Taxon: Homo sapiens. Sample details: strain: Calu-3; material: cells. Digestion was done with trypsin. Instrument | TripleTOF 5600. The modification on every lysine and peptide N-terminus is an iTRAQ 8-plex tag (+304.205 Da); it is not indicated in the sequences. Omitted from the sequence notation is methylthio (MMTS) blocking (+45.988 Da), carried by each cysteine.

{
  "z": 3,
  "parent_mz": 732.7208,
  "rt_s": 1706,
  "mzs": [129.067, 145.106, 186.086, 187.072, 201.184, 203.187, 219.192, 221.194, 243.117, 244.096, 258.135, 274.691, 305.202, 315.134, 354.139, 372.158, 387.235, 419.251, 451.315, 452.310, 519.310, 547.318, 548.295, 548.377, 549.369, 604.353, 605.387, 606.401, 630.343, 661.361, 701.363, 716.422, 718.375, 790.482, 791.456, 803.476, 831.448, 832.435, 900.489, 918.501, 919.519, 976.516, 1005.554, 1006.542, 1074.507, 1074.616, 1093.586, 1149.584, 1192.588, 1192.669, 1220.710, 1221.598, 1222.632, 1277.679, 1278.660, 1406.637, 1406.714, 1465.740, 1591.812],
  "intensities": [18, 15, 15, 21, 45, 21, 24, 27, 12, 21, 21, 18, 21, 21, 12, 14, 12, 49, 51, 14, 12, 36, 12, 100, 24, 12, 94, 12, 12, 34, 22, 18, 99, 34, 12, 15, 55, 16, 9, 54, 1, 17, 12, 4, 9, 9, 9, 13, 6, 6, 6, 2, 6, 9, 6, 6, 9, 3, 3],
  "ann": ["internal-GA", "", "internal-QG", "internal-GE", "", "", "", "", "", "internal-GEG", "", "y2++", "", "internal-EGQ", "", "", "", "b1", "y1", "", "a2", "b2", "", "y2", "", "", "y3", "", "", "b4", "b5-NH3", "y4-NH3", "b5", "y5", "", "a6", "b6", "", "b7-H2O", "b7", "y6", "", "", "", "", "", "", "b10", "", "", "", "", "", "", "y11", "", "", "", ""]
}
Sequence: NQGGGLSSSGAGEGQGPK (99%)
Mods: only the fixed ones | Elemental formula: C76[13C]14H150N28[15N]2O33 | Monoisotopic mass: 2195.1392 Da | Error: +0.6 ppm | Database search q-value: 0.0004 | Measured neutral mass: 2195.141 Da